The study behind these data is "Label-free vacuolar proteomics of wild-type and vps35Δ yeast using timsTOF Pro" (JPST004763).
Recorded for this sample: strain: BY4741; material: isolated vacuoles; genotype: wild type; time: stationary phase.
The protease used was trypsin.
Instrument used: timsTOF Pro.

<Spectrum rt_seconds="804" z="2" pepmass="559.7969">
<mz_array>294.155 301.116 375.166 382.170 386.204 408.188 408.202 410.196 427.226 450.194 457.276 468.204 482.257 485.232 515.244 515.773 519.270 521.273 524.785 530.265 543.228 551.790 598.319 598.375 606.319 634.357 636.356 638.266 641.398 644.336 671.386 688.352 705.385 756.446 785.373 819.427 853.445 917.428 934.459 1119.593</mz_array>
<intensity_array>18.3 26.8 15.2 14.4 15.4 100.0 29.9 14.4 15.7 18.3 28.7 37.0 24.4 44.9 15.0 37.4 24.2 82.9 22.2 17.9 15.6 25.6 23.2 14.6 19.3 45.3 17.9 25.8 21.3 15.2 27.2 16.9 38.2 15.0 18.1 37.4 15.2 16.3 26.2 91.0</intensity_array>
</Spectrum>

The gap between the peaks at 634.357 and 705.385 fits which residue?
The difference is 71.028, which corresponds to alanine (A), residue mass 71.037.

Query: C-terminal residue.
It is lysine (K).

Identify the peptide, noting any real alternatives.
ALDNALINM[Oxidation]K
Conf.: 99%
Other possibilities: nothing close

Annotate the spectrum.
408.188 = y3; 521.273 = y4; 634.357 = y5; 485.232 = b5; 705.385 = y6; 515.773 = y9-NH3^2; 819.427 = y7; 468.204 = b5-NH3; 457.276 = y4-CH4SO; 934.459 = y8; 598.319 = b6; 641.398 = y6-CH4SO; 688.352 = y6-NH3; 917.428 = y8-NH3; 375.166 = internal-INM[Oxidation]

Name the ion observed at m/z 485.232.
m/z 485.232: b5, the first 5 residues (ALDNA), charge 1+.

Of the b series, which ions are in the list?
b5 and b6.